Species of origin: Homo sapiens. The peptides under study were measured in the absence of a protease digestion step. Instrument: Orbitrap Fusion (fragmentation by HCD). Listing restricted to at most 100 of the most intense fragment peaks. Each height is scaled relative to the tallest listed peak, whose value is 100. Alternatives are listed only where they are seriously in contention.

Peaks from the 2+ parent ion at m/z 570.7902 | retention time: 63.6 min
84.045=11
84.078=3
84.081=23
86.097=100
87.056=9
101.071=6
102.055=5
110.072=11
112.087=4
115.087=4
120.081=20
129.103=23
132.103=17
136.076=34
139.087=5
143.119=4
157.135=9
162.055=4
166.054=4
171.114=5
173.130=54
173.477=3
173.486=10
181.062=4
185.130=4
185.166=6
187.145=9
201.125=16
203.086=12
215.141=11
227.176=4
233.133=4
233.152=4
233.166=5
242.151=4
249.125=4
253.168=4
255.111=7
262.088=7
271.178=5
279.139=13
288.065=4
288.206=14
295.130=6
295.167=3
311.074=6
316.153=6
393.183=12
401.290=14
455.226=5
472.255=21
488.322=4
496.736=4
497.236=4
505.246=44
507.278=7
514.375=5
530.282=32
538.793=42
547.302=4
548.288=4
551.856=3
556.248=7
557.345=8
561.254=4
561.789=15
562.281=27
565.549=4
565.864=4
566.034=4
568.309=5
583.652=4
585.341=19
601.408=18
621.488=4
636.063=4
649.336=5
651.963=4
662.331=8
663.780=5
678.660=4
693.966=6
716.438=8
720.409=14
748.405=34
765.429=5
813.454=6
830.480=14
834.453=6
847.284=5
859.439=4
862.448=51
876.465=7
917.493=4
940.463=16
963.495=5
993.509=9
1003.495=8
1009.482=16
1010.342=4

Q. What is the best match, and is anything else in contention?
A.
1. SLDRIYNM[+15.9949]L	firm, 99%

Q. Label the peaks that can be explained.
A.
immonium L/I 86.097
immonium N 87.056
immonium R-17 112.087
y1 132.103
immonium Y 136.076
a2 173.130
b2 201.125
y2-64 215.141
internal NM[+15.9949] 262.088
y2 279.139
b3 316.153
y3 393.183
b4-17 455.226
b4 472.255
b8-17^2 496.736
b8-17^2 M+1 497.236
b8^2 505.246
precursor-64^2 538.793
internal RIYN 547.302
internal DRIY 548.288
y4 556.248
a5 557.345
precursor-18^2 561.789
precursor-17^2 562.281
b5-17 568.309
b5 585.341
a6 720.409
b6 748.405
a7 834.453
b7 862.448
y7-64 876.465
y7 940.463
b8 1009.482

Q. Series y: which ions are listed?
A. y1, y2, y3, y4 and y7.

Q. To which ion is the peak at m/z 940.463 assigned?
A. At m/z 940.463: y7, corresponding to the last 7 residues (DRIYNML), charge 1+.

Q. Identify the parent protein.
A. Anaphase-promoting complex subunit 2 (ANAPC2, Q9UJX6), residues 769 to 777.